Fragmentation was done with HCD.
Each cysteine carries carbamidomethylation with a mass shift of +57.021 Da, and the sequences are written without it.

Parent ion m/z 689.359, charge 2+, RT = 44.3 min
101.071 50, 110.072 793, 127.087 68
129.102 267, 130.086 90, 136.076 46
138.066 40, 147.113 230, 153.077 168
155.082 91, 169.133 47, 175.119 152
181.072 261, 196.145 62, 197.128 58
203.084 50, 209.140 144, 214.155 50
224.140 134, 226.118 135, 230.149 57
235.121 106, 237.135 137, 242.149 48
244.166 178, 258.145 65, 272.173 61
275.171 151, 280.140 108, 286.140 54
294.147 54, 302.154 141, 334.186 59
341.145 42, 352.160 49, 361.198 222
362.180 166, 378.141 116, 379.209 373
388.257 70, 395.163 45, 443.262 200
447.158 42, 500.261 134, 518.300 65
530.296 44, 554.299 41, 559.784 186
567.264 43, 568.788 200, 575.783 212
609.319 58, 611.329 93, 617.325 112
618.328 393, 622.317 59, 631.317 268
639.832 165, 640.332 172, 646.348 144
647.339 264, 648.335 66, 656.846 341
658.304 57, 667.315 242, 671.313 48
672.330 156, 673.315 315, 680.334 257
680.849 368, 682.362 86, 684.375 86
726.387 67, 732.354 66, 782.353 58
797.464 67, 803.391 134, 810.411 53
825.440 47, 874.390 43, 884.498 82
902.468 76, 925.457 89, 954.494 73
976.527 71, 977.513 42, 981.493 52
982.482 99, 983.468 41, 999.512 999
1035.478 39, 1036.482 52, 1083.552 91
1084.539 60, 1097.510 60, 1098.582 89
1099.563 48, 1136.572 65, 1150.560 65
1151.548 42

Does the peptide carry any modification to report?
No, nothing to report.

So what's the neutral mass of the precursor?
Result 1376.703 Da; calc: (m/z − 1.00728) × 2.

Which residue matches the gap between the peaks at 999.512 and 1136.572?
That is a gap of 137.060, so it matches histidine (H) (residue mass 137.059).

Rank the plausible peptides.
QLHPVADSSPAGAK
Est. probability: 0.99
Lower-ranked matches: none

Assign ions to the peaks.
a1 101.071, H immonium 110.072, y1-H2O 129.102, y1-NH3 130.086, y1 147.113, a2 214.155, b2-H2O 224.140, int(PAG) 226.118, b2 242.149, y3-NH3 258.145, y3 275.171, int(VAD) 286.140, int(HPV) 334.186, b3-H2O 361.198, b3-NH3 362.180, b3 379.209, y5 443.262, y11^2+ 500.261, y6 530.296, y12-H2O^2+ 559.784, y12^2+ 568.788, y7 617.325, precursor-NH3^2+ 680.849, y8 732.354, y9 803.391, y10 902.468, y11-H2O 981.493, y11-NH3 982.482, y11 999.512, y12 1136.572

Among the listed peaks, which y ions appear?
y1, y3, y5, y6, y7, y8, y9, y10, y11 and y12.

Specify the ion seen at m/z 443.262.
The m/z 443.262 peak is y5, meaning the last 5 residues (PAGAK), charge 1+.

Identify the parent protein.
BPTF-associated chromatin complex component 1 (BACC1, Q8IXM2), residues 28 to 41.

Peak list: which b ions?
b2 and b3.